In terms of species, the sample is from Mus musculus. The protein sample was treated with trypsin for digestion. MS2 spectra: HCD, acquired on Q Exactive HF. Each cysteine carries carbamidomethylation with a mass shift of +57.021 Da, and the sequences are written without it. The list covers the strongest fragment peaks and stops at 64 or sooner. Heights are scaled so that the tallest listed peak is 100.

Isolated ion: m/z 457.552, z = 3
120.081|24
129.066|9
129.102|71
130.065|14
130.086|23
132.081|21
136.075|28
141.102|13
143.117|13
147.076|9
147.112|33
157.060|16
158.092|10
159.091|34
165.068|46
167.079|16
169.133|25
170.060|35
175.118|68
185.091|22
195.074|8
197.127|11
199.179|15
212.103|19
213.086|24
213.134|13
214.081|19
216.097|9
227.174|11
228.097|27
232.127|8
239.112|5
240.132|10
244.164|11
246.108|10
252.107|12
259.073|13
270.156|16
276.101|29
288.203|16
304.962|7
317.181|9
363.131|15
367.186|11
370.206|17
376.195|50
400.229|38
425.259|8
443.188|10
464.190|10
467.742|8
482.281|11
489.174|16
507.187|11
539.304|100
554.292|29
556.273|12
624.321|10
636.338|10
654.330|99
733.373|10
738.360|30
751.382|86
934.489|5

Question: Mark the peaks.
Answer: y1 +R (175.12); y2 +I (288.20); y3 +H (425.26); y3 2+ (213.13); y4 +G (482.28); y5 +G (539.30); y5 2+ (270.16); y6 +D (654.33); y7 +P (751.38); y7 2+ (376.20); b2 +M[Oxidation]Q (276.10); b3 +S (363.13); b5 +SG (507.19); y1-NH3 (158.09); y7-H2O (733.37); y7-H2O 2+ (367.19); b2-CH4SO (212.10); b2-NH3 (259.07); b5-CH4SO (443.19); b5-H2O (489.17); b6-CH4SO (556.27); internal PD-CO (185.09); internal PD (213.09); internal QS (216.10); internal GGH (252.11); internal PDGGH (464.19)

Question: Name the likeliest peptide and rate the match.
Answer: {"M[Oxidation]QSSGIPDGGHIR": "99%"}
Further peaks fit a co-eluting peptide: WATHGEPNPVNSHPQR/4 at m/z 457.47, with y3 (400.23); y5 (624.32); y6 (738.36); y8 (934.49)